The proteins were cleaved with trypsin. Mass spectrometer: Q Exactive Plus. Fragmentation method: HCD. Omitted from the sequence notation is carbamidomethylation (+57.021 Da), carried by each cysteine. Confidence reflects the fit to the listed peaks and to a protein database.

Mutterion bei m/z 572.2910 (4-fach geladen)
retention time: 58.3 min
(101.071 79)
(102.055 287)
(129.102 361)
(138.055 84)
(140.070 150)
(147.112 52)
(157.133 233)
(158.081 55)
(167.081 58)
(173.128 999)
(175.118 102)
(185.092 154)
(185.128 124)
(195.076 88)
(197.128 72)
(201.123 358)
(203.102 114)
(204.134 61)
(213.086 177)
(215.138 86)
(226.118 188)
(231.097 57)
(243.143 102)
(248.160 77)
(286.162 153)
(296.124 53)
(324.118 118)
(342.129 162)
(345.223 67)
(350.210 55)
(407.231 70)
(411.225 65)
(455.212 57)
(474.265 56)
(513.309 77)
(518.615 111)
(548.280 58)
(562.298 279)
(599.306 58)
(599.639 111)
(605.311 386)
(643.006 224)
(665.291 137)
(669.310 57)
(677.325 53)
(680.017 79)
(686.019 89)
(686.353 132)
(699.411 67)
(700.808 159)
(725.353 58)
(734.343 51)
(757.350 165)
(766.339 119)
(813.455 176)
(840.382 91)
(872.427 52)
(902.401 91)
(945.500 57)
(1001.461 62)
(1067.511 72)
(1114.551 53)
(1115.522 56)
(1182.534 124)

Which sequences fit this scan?
ETELEMQREDLVNKPEAVR, 0.99

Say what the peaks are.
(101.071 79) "immonium Q"
(102.055 287) "a1"
(129.102 361) "unassigned"
(138.055 84) "unassigned"
(140.070 150) "unassigned"
(147.112 52) "unassigned"
(157.133 233) "unassigned"
(158.081 55) "unassigned"
(167.081 58) "unassigned"
(173.128 999) "unassigned"
(175.118 102) "y1"
(185.092 154) "unassigned"
(185.128 124) "unassigned"
(195.076 88) "unassigned"
(197.128 72) "unassigned"
(201.123 358) "unassigned"
(203.102 114) "a2"
(204.134 61) "unassigned"
(213.086 177) "b2-H2O"
(215.138 86) "unassigned"
(226.118 188) "unassigned"
(231.097 57) "b2"
(243.143 102) "unassigned"
(248.160 77) "unassigned"
(286.162 153) "y5²⁺"
(296.124 53) "unassigned"
(324.118 118) "unassigned"
(342.129 162) "b3-H2O"
(345.223 67) "y3"
(350.210 55) "y6²⁺"
(407.231 70) "y7²⁺"
(411.225 65) "unassigned"
(455.212 57) "b4-H2O"
(474.265 56) "y4"
(513.309 77) "y9²⁺"
(518.615 111) "y13³⁺"
(548.280 58) "unassigned"
(562.298 279) "y14³⁺"
(599.306 58) "unassigned"
(599.639 111) "unassigned"
(605.311 386) "y15³⁺"
(643.006 224) "y16³⁺"
(665.291 137) "unassigned"
(669.310 57) "unassigned"
(677.325 53) "unassigned"
(680.017 79) "unassigned"
(686.019 89) "y17³⁺"
(686.353 132) "y17³⁺ iso1"
(699.411 67) "y6"
(700.808 159) "unassigned"
(725.353 58) "unassigned"
(734.343 51) "unassigned"
(757.350 165) "unassigned"
(766.339 119) "unassigned"
(813.455 176) "y7"
(840.382 91) "unassigned"
(872.427 52) "unassigned"
(902.401 91) "unassigned"
(945.500 57) "unassigned"
(1001.461 62) "unassigned"
(1067.511 72) "unassigned"
(1114.551 53) "unassigned"
(1115.522 56) "unassigned"
(1182.534 124) "unassigned"

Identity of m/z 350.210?
m/z 350.210 corresponds to y6²⁺, i.e. the last 6 residues (KPEAVR), charge 2+.

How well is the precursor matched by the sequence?
The mass error is +1.2 ppm, as the calculated m/z is 572.2903.